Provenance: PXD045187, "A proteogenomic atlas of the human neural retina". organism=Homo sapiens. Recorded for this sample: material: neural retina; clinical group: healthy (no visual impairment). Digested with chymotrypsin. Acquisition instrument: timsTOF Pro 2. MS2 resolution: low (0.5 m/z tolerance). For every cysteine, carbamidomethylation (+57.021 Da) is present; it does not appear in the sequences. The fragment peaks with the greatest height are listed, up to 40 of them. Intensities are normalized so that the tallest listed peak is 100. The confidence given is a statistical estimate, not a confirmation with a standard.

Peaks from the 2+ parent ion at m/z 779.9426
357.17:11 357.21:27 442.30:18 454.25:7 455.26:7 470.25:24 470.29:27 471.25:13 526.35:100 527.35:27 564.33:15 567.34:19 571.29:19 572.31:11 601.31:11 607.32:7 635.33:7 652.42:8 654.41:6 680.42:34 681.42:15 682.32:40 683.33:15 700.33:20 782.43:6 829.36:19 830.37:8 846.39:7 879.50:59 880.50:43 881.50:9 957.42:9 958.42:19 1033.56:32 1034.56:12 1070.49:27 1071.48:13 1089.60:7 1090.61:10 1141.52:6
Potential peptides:
1. IQDIPLPGAQPPSIL	99%
Elemental formula: C72H119N17O21
Monoisotopic mass: 1557.8766 Da
Backbone bonds with an ion: 7 of 14
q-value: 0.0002
Protein match: WW domain-binding protein 11 (WBP11, Q9Y2W2)
Organism: Homo sapiens
Neutral mass: 1557.871 Da
Order not fixed by the main ion series: I1-D3, G8-A9, P11-L15
Assignments:
357.17 11 ?
357.21 27 b3
442.30 18 a4
454.25 7 ?
455.26 7 ?
470.25 24 ?
470.29 27 b4
471.25 13 ?
526.35 100 y5
527.35 27 y5 isotope
564.33 15 ?
567.34 19 b5
571.29 19 ?
572.31 11 ?
601.31 11 ?
607.32 7 ?
635.33 7 ?
652.42 8 a6
654.41 6 y6
680.42 34 b6
681.42 15 b6 isotope
682.32 40 ?
683.33 15 ?
700.33 20 ?
782.43 6 y8
829.36 19 ?
830.37 8 ?
846.39 7 ?
879.50 59 y9
880.50 43 ?
881.50 9 ?
957.42 9 ?
958.42 19 ?
1033.56 32 b10
1034.56 12 b10 isotope
1070.49 27 ?
1071.48 13 ?
1089.60 7 y11
1090.61 10 ?
1141.52 6 ?